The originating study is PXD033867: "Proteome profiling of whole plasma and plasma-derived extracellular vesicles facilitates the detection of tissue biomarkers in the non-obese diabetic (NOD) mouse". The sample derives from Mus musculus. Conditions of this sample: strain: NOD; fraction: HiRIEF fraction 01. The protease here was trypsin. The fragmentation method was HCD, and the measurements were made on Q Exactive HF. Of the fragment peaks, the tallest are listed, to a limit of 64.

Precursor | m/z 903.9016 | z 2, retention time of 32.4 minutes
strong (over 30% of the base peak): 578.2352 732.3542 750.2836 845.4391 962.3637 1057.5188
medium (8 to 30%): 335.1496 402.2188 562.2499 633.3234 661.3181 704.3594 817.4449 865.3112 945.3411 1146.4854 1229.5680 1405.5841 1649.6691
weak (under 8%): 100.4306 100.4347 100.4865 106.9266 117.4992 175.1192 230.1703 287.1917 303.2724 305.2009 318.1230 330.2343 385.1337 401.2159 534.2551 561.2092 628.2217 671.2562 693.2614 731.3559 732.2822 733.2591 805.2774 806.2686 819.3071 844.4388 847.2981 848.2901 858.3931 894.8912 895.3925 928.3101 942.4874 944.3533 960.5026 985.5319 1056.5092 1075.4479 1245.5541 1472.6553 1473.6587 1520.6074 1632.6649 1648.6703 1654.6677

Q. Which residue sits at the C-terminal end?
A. R = arginine.

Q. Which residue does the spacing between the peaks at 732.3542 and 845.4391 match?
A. Taking the difference yields 113.0849, in agreement with leucine or isoleucine (L/I), residue mass 113.0841.

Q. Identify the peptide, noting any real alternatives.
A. (+229.16)-GDC(+57.02)VALPN(+0.98)GDGGEC(+57.02)R
Match confidence: 0.99

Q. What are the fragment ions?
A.
mz,ion
175.12,y1
335.15,y2
578.24,y5
693.26,y6
750.28,y7
865.31,y8
962.36,y9
1075.45,y10
1146.49,y11
1245.55,y12
1405.58,y13
1520.61,y14
287.19,b1
402.22,b2
562.25,b3
661.32,b4
732.35,b5
845.44,b6
942.49,b7
1057.52,b8
1229.57,b10
1472.66,b13
318.12,y2-NH3
561.21,y5-NH3
733.26,y7-NH3
847.30,y8-H2O
848.29,y8-NH3
944.35,y9-H2O
945.34,y9-NH3
534.26,a3
633.32,a4
704.36,a5
817.44,a6
894.89,parent-H2O^2+
895.39,parent-NH3^2+
385.13,internal-PN(+0.98)GD
230.17,cleaved tag
1473.66,b13 13C

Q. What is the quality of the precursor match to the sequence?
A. A theoretical m/z of 903.9010 puts the error at +0.6 ppm.

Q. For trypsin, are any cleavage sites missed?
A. Zero missed sites.